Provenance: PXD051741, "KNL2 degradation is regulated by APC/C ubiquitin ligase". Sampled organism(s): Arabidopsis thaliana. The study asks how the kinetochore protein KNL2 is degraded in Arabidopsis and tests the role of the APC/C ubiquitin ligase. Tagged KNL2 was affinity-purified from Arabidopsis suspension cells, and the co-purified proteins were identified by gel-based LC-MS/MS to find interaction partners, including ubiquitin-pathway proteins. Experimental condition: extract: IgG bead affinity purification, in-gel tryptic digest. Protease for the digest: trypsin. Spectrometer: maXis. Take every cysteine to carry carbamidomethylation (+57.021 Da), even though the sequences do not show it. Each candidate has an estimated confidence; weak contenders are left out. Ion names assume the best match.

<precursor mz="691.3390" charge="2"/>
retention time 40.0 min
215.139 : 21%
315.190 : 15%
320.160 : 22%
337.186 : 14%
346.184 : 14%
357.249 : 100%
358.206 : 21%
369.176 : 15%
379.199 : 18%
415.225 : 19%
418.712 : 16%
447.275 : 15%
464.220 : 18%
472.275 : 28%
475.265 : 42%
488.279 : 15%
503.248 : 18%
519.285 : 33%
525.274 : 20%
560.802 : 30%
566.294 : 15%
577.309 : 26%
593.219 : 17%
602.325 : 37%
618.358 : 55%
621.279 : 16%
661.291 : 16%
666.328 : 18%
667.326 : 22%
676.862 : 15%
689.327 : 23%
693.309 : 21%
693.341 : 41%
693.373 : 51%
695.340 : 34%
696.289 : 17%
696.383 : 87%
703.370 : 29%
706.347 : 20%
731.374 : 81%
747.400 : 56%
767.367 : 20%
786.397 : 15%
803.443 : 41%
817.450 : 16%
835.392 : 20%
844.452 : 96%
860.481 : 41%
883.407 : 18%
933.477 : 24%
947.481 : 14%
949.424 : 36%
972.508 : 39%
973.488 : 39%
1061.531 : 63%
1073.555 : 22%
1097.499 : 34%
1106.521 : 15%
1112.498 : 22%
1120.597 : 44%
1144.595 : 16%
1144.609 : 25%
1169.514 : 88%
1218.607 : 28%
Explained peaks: 464.220 is y4, 577.309 is y5, 689.327 is y6-NH3, 706.347 is y6, 835.392 is y7, 949.424 is y8, 1112.498 is y9, 1169.514 is y10
Likeliest peptide: LVGYNEEIADMK - highly likely
Modifications: none; Molecular formula: C60H96N14O21S; Calculated mass: 1380.6595 Da; Precursor mass error: +2.8 ppm; Share of listed intensity explained: 13%; Backbone bonds with an ion: 7 of 11; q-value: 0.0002; Precursor neutral mass: 1380.663 Da